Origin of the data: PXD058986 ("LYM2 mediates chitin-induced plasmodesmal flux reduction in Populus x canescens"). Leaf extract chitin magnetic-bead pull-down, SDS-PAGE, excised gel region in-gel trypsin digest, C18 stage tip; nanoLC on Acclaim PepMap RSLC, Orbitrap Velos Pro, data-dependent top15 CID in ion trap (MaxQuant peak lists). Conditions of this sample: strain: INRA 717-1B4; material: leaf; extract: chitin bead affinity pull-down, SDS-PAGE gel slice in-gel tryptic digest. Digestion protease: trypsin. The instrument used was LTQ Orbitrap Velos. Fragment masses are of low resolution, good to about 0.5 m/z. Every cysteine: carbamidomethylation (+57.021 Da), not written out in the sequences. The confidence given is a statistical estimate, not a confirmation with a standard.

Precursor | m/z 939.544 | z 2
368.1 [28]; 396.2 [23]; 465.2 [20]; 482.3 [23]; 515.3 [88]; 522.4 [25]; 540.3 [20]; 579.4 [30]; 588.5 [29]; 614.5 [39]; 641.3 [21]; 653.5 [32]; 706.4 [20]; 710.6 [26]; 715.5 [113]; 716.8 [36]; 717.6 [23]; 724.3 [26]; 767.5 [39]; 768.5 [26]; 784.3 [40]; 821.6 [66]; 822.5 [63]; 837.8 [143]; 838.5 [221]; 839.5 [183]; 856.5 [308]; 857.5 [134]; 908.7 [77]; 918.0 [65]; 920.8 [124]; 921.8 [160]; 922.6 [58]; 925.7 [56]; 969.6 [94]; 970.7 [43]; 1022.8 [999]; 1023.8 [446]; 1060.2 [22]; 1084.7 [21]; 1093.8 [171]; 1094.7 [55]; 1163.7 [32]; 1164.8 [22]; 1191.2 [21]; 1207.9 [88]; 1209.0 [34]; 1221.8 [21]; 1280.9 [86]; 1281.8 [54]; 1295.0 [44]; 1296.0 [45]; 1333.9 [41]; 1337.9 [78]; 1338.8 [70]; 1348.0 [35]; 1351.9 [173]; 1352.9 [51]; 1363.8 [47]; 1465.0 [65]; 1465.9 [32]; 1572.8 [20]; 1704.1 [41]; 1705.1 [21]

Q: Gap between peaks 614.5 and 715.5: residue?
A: Gap of 101.0 observed, consistent with residue mass 101.0 for threonine (T).

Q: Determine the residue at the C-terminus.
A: Arginine, i.e. R.

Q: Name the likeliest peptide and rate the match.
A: VNTVLGSNAPPLTVNLLR (confident)

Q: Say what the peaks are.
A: 515.3 -> y4, 614.5 -> y5, 715.5 -> y6, 925.7 -> y8, 1022.8 -> y9, 1093.8 -> y10, 1207.9 -> y11, 1295.0 -> y12, 1351.9 -> y13, 1465.0 -> y14, 856.5 -> b9, 1163.7 -> b12, 1363.8 -> b14, 1704.1 -> b17, 908.7 -> y8-NH3, 1333.9 -> y13-H2O, 653.5 -> b7-H2O, 767.5 -> b8-H2O, 838.5 -> b9-H2O, 857.5 -> b9 isotope, 1023.8 -> y9 isotope, 1094.7 -> y10 isotope, 1164.8 -> b12 isotope, 1209.0 -> y11 isotope, 1296.0 -> y12 isotope, 1352.9 -> y13 isotope, 1465.9 -> y14 isotope, 1705.1 -> b17 isotope